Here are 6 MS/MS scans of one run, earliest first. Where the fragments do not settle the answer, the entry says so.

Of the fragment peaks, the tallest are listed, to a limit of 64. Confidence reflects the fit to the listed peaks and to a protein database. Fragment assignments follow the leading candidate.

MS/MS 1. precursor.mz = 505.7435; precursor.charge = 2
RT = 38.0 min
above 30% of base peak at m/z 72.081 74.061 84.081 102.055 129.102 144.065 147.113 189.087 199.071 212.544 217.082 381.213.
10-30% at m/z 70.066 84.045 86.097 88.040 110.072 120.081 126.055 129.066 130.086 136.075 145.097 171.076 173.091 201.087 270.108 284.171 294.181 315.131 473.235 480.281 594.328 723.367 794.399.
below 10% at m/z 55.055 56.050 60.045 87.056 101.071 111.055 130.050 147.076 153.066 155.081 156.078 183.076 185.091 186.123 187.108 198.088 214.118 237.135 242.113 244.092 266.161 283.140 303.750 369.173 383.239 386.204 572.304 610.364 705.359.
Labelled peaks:
  147.113 y(1)
  294.181 y(2)
  381.213 y(3)
  480.281 y(4)
  594.328 y(5)
  723.367 y(6)
  794.399 y(7)
  217.082 b(2)
  129.102 y(1)-18
  130.086 y(1)-17
  705.359 y(6)-18
  199.071 b(2)-18
  270.108 b(3)-18
  88.040 a(1)
  189.087 a(2)
  145.097 int. TA-28
  155.081 int. TA-18
  173.091 int. TA
  183.076 int. AE-18
  187.108 int. VS
  201.087 int. AE
  214.118 int. NV
  244.092 int. EN
  315.131 int. AEN
  60.045 immonium S
  72.081 immonium V
  74.061 immonium T
  84.045 immonium E-18
  84.081 immonium K-17
  87.056 immonium N
  102.055 immonium E
  120.081 immonium F
Rank 1: DTAENVSFK
Conf.: 0.99
Not ruled out: none
Taxon: Fructobacillus tropaeoli
Likely interfering peptide: KGSEAVETTNLVHK, 3+, precursor 504.94. Ions: b(2) 186.123, y(2) 284.171, y(3) 383.239, b(5) 473.235, b(6) 572.304, y(5) 610.364

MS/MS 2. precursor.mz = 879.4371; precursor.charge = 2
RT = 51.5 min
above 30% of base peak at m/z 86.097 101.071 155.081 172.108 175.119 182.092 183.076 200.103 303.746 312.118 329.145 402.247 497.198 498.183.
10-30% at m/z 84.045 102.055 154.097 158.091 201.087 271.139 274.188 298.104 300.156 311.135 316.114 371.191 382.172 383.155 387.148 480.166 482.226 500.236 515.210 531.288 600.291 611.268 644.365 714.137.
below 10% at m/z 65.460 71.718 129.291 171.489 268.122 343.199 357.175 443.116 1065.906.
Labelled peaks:
  175.119 y(1)
  274.188 y(2)
  402.247 y(3)
  531.288 y(4)
  200.103 b(2)
  329.145 b(3)
  515.210 b(5)
  158.091 y(1)-17
  182.092 b(2)-18
  183.076 b(2)-17
  311.135 b(3)-18
  312.118 b(3)-17
  382.172 b(4)-18
  383.155 b(4)-17
  497.198 b(5)-18
  498.183 b(5)-17
  611.268 b(6)-17
  101.071 a(1)
  172.108 a(2)
  201.087 int. AE
  298.104 int. EAD-18
  300.156 int. ADL
  316.114 int. EAD
  357.175 int. EQV
  371.191 int. LEQ
  387.148 int. AEAD
  84.045 immonium E-18
  86.097 immonium L/I
  102.055 immonium E
Rank 1: QAEADLAATGADLEQVR
Conf.: 0.99
Not ruled out: none
Taxon: Fructobacillus tropaeoli

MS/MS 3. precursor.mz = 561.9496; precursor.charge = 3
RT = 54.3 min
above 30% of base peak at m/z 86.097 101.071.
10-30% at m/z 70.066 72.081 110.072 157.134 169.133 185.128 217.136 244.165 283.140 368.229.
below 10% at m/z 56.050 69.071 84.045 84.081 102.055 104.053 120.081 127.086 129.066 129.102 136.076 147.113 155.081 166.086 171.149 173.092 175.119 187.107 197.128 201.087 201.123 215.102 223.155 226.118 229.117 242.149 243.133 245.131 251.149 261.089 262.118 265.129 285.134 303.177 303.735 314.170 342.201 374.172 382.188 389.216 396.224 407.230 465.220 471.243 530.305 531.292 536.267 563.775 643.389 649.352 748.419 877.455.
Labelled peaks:
  175.119 y(1)
  531.292 y(4)
  563.775 y(9)^2
  185.128 b(2)
  314.170 b(3)
  157.134 a(2)
  382.188 int. PFH
  70.066 immonium P
  84.045 immonium E-18
  86.097 immonium L/I
  102.055 immonium E
  110.072 immonium H
  120.081 immonium F
Rank 1: IAEPFHLDTENIER
Conf.: 0.90
Not ruled out: none
Taxon: Fructobacillus tropaeoli
Likely interfering peptide: LMEVIEYPK, 2+, precursor 561.30. Ions: y(1) 147.113, y(2) 244.165, b(2) 245.131, b(3) 374.172, y(3) 407.230, y(4) 536.267, y(5) 649.352, y(6) 748.419

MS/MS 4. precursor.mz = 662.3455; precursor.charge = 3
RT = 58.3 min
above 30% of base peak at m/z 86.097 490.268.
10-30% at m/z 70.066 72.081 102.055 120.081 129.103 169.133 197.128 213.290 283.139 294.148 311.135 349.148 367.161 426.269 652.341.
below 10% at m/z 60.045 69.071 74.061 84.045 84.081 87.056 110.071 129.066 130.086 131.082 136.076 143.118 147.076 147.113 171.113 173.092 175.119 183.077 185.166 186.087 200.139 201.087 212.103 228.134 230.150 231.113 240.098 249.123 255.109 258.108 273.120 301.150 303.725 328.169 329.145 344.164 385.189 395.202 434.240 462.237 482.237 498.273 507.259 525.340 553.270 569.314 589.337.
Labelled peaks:
  147.113 y(1)
  74.061 y(1)^2
  294.148 y(2)
  490.268 y(4)
  589.337 y(5)
  201.087 b(2)
  258.108 b(3)
  329.145 b(4)
  129.103 y(1)-18
  130.086 y(1)-17
  230.150 y(2)-64
  426.269 y(4)-64
  525.340 y(5)-64
  183.077 b(2)-18
  240.098 b(3)-18
  311.135 b(4)-18
  507.259 b(6)-18
  102.055 a(1)
  173.092 a(2)
  301.150 a(4)
  129.066 int. AG
  143.118 int. GI-28
  169.133 int. PV-28
  171.113 int. GI
  186.087 int. AN
  197.128 int. PV
  228.134 int. GGI
  255.109 int. ANS-18
  273.120 int. ANS
  328.169 int. PVM
  344.164 int. PVM(ox)
  385.189 int. PVMG
  498.273 int. PVMGI
  569.314 int. PVMGIA
  60.045 immonium S
  70.066 immonium P
  72.081 immonium V
  84.045 immonium E-18
  84.081 immonium K-17
  86.097 immonium L/I
  87.056 immonium N
Rank 1: EAGAPVMGIANSAGGIVPVM(ox)K
Conf.: 0.90
Not ruled out: none
Taxon: Fructobacillus tropaeoli
Likely interfering peptide: EFGAEKPSFETIVASGYR, 3+, precursor 663.33. Ions: y(1) 175.119, y(3) 395.202, y(4) 482.237, y(5) 553.270, y(6) 652.341

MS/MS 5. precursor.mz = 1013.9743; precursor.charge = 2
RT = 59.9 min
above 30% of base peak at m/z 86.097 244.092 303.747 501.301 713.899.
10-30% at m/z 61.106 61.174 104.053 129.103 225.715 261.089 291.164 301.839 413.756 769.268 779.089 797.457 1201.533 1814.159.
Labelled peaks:
  291.164 y(3)
  501.301 y(5)
  261.089 b(2)
  129.103 y(1)-18
  86.097 immonium L/I
  104.053 immonium M
Rank 1: MENEYNVEIQFEPIGSK
Conf.: 0.60
Not ruled out: none

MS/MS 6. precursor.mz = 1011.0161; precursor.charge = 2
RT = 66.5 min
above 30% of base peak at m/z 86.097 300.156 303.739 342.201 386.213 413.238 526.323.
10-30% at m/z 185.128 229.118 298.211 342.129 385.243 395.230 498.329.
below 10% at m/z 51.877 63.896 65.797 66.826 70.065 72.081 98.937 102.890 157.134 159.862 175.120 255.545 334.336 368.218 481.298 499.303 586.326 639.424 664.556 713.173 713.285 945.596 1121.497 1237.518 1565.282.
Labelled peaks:
  175.120 y(1)
  386.213 y(3)
  499.303 y(4)
  586.326 y(5)
  229.118 b(2)
  342.201 b(3)
  413.238 b(4)
  526.323 b(5)
  395.230 b(4)-18
  385.243 a(4)
  498.329 a(5)
  157.134 int. LA-28
  185.128 int. LA
  298.211 int. LAI
  300.156 int. DLA
  70.065 immonium P
  86.097 immonium L/I
Rank 1: LDLAILDYGSDTGTSLPNR
Conf.: 0.90
Not ruled out: none

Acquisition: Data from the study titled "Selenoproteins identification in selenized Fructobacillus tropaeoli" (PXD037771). The sample material stems from Fructobacillus tropaeoli. The sample: strain: CRL 2034; material: cell-free extract; medium: MRSf; time: 24 h growth; extract: size-exclusion chromatography selenium peak fraction, trypsin digest. The digestion used trypsin. Tandem mass spectra were obtained on Q Exactive HF by means of HCD fragmentation.